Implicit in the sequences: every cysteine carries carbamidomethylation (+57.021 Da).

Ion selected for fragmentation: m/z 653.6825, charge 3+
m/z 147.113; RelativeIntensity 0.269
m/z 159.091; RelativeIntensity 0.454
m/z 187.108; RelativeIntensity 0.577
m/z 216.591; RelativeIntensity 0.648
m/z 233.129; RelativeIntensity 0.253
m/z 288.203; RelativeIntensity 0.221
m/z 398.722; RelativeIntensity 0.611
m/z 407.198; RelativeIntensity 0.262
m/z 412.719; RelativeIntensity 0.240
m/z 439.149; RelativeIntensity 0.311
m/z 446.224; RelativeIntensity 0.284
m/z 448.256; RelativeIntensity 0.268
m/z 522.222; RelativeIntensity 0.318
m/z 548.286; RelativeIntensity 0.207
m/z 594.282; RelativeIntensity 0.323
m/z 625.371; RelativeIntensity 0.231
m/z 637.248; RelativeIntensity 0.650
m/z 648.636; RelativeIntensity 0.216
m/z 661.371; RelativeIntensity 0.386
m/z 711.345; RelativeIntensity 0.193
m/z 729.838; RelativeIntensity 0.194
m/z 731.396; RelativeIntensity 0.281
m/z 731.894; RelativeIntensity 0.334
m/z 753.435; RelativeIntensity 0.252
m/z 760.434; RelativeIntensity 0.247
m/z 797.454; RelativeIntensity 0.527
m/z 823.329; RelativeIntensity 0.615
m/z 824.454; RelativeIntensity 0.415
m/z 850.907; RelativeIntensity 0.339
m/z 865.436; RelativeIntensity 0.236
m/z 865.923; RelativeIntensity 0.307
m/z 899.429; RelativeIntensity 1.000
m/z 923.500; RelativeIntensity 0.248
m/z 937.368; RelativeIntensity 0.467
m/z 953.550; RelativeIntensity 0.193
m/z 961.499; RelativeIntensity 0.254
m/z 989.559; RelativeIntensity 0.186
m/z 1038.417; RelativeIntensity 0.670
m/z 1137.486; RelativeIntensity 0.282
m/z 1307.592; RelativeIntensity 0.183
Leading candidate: TPEGLPDAPQSLQLSLHR (0.60) or none of these (0.40)
Observed mass: 1958.026 Da
What each peak is:
731.894  y13^2 M+1
731.396  y13^2
753.435  y6
625.371  y5
953.550  y8
Looks chimeric with: YPIEHGIITNWDDMEK/3 at m/z 654.31, with y1 147.113, y3 407.198, y4 522.222, y5 637.248, y6 823.329, b8 923.500, y7 937.368, y8 1038.417

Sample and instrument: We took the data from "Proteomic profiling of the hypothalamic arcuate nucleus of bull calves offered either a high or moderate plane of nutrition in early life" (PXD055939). Source species: Bos taurus. The digest was prepared with trypsin. Instrument: Q Exactive HF (fragmentation by HCD).